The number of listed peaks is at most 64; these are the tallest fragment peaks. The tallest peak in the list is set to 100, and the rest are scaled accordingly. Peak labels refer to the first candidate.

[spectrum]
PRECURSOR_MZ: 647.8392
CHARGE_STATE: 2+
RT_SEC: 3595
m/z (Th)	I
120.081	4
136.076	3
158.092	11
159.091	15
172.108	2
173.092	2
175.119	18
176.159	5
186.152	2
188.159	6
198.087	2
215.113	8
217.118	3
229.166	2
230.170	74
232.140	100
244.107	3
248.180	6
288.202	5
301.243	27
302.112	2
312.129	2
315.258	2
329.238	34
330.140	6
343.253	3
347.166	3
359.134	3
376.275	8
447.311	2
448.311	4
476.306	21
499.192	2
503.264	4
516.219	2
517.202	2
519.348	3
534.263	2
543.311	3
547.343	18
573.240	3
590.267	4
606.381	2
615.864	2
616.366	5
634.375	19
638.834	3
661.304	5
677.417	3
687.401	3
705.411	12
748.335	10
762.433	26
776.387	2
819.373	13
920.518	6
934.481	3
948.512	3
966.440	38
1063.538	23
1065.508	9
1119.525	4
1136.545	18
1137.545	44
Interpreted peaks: 175.119 [y1]; 232.140 [y2]; 347.166 [y3]; 590.267 [y5]; 661.304 [y6]; 748.335 [y7]; 819.373 [y8]; 966.440 [y9]; 329.238 [b1]; 476.306 [b2]; 547.343 [b3]; 634.375 [b4]; 705.411 [b5]; 762.433 [b6]; 948.512 [b7]; 1063.538 [b8]; 158.092 [y1-17]; 215.113 [y2-17]; 330.140 [y3-17]; 516.219 [y4-17]; 573.240 [y5-17]; 616.366 [b4-18]; 687.401 [b5-18]; 301.243 [a1]; 448.311 [a2]; 519.348 [a3]; 606.381 [a4]; 677.417 [a5]; 920.518 [a7]; 638.834 [parent-18^2]; 244.107 [int(GW)]; 302.112 [int(WD)]; 359.134 [int(GWD)]; 120.081 [imm. F]; 159.091 [imm. W]; 230.170 [tag ion]
Potential peptides:
1. (tmt)-VFASAGWDGR, 0.99
Modified residues: a TMT 6/10/11-plex tag on the N-terminus
Molecular formula: C56[13C]4H88N15[15N]O16
Error: -2.3 ppm
Bonds covered: 9 of 9
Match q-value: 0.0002
Source protein: IP10750p (betaG, Q1WWB7)
Residues: 257-266
Measured neutral mass: 1293.664 Da

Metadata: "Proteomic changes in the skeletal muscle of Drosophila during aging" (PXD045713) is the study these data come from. Sample species: Drosophila melanogaster. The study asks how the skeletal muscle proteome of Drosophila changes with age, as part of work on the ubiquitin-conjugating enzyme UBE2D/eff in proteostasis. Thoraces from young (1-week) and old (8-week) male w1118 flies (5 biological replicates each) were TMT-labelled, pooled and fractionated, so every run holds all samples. Sample conditions: run type: fraction series; strain: w1118; material: thorax (skeletal muscle), male; mixed conditions: age 1 week and 8 weeks; fraction: 5. For digestion, trypsin was used. Instrument: Orbitrap Fusion, HCD.